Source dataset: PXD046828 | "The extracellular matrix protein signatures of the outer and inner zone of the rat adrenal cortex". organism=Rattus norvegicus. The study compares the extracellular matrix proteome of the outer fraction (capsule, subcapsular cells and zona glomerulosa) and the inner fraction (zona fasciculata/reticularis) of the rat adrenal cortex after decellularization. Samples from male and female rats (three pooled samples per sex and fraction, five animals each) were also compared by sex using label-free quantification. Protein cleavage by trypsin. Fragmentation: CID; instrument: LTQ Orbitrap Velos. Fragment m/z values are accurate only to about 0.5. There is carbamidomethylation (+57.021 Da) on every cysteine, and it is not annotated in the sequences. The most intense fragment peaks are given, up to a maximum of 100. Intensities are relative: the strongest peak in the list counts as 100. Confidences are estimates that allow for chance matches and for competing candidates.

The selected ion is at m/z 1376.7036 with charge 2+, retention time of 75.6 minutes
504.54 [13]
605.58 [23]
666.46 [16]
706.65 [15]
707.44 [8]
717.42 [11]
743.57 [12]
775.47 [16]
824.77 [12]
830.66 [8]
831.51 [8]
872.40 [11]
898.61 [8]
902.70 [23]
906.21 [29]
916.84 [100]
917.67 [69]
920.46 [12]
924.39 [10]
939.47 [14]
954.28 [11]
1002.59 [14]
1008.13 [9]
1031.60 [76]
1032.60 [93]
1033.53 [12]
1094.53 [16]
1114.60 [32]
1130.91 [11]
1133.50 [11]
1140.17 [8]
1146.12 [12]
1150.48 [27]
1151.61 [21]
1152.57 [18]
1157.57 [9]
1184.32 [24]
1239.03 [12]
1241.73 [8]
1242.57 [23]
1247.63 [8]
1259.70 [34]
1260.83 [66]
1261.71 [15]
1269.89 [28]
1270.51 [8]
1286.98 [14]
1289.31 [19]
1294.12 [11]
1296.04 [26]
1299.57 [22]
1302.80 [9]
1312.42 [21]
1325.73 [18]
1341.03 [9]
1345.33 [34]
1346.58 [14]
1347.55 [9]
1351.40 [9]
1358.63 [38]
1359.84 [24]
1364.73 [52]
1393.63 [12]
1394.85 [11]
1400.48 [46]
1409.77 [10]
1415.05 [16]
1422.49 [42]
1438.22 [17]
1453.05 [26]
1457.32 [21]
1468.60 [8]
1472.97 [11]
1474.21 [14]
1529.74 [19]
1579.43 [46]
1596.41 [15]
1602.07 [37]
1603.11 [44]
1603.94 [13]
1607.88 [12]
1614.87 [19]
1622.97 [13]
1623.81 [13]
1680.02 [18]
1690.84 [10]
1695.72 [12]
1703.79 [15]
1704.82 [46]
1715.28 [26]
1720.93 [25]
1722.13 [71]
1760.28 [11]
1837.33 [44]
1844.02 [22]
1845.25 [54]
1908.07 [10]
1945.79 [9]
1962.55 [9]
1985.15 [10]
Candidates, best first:
#1 IVYTSADGTEINEVEVDPITTFPLK via the M+1 peak - 0.85
Calculated monoisotopic mass: 2750.3902 Da
Share of listed intensity explained: 29%
Cleavages seen: 12 of 24
Observed mass: 2751.393 Da (M+1 peak)
Order not shown by the fragments: I1-V2, Y3-S5, A6-T9, E10-I11, N12-E13, P18-I19, F22-K25
Annotation: 504.54 = y4 | 605.58 = y5 | 706.65 = y6 | 916.84 = y8 | 1031.60 = y9 | 1130.91 = y10 | 1259.70 = y11 | 1358.63 = y12 | 1602.07 = y14 | 1844.02 = y16 | 1094.53 = y20++ | 1270.51 = y23++ | 1150.48 = b11 | 1393.63 = b13 | 1720.93 = b16 | 898.61 = y8-H2O | 1241.73 = y11-H2O | 1247.63 = b12-NH3 | 1703.79 = b16-NH3 | 917.67 = y8 13C | 1151.61 = b11 13C | 1603.11 = y14 13C